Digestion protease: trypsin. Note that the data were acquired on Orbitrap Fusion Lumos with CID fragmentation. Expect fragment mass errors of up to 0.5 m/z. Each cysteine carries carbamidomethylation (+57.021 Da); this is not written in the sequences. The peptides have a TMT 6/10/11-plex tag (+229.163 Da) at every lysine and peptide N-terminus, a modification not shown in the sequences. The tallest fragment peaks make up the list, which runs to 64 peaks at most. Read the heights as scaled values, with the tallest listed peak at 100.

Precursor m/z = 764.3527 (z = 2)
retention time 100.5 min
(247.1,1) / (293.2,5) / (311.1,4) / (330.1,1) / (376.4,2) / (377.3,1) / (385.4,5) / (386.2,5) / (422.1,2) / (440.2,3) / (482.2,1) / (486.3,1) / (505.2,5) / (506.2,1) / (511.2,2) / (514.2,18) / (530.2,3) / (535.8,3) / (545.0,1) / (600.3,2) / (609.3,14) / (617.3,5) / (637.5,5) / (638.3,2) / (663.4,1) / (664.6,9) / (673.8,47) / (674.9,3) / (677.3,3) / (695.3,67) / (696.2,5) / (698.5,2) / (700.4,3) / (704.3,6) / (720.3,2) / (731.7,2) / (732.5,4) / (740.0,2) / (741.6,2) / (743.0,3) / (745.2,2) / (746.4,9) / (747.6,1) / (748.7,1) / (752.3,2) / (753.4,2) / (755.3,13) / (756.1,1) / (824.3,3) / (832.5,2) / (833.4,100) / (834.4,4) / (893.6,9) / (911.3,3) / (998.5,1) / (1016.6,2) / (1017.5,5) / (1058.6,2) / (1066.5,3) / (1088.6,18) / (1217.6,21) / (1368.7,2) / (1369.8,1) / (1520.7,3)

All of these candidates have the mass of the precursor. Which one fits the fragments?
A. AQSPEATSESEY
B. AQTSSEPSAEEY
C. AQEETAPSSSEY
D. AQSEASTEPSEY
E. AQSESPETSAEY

Answer: B
The b and y ions that match come to 2 for A, 14 for B, 3 for C, 2 for D and 3 for E.

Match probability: 99%
Fragment assignments: y2-H2O (293.2), y2 (311.1), y3-H2O (422.1), y3 (440.2), y4 (511.2), b3 (530.2), b4-NH3 (600.3), b4 (617.3), y6-H2O (677.3), y6 (695.3), y6 isotope (696.2), b5 (704.3), parent-H2O++ (755.3), y7 (824.3), b6 (833.4), b6 isotope (834.4), y8 (911.3), b8 (1017.5), b9 (1088.6), b10 (1217.6)